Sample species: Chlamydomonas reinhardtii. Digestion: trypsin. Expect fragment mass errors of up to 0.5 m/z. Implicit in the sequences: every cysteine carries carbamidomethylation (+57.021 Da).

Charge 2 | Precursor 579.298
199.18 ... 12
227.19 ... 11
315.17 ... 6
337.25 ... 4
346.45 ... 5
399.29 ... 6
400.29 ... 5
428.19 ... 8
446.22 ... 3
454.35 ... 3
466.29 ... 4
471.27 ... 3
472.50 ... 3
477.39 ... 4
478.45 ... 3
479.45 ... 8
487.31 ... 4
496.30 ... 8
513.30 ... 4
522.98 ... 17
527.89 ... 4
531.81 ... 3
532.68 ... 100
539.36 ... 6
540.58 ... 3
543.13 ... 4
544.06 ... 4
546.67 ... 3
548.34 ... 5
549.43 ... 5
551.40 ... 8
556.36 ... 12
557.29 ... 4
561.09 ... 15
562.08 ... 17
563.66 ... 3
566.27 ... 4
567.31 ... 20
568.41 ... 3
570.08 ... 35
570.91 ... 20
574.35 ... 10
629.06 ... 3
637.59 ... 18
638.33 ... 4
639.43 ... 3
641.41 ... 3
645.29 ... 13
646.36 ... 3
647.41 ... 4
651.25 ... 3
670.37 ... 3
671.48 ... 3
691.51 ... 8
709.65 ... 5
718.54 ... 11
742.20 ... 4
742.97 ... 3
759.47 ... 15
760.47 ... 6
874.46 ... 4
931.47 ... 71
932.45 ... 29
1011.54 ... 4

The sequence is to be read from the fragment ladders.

The precursor has m/z 579.298 and charge 2+, which gives a neutral mass of 1156.581 Da.

y series, reading in from the C-terminus, initial value water plus a proton (19.018):
y? 477.39: +458.37 = a stretch that the mass alone does not identify
y? 574.35: +96.96 = P
y? 645.29: +70.94 = A
y? 759.47: +114.18 = N
y? 874.46: +114.99 = D
y? 931.47: +57.01 = G
From: last y ion; to: whole peptide (MH+); difference: 226.12 = a gap that may be E + P, or L/I + L/I (this step gives no order)

The b ions, taken from the N-terminus, build up from a proton (1.007):
b2 227.19: +226.18 = a gap that may be E + P, or L/I + L/I (this step gives no order)
b4 399.29: +172.10 = a gap that may be A + T, or D + G (this step gives no order)
b5 513.30: +114.01 = N
b? 1011.54: +498.24 = a stretch that the mass alone does not identify
Between the last b ion and the whole peptide (MH+ - H2O): 128.04 = K/Q

Given the precursor mass, the b ion at 1011.54 and the y ion at 477.39 break bonds that are 330.33 apart: a stretch that the mass alone does not identify

From these steps alone: (226.18 Da)GDNAP(330.33 Da)(K/Q).

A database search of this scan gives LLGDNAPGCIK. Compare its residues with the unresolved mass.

The gap of 226.18 is LL, calculated 226.168.
The gap of 330.33 is GC(cam)I, calculated 330.136.
Total: 1156.591 Da calculated, 1156.581 Da from the precursor.

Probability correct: 99%
Annotated peaks: 199.18: a2; 227.19: b2; 399.29: b4; 466.29: y9^2; 477.39: y4; 496.30: b5-NH3; 513.30: b5; 522.98: y10^2; 556.36: a6 or y5-H2O; 566.27: b6-H2O; 567.31: b6-NH3; 568.41: b6-NH3 isotope; 570.08: p-H2O^2; 574.35: y5; 645.29: y6; 646.36: y6 isotope; 759.47: y7; 760.47: y7 isotope; 874.46: y8; 931.47: y9; 932.45: y9 isotope; 1011.54: b10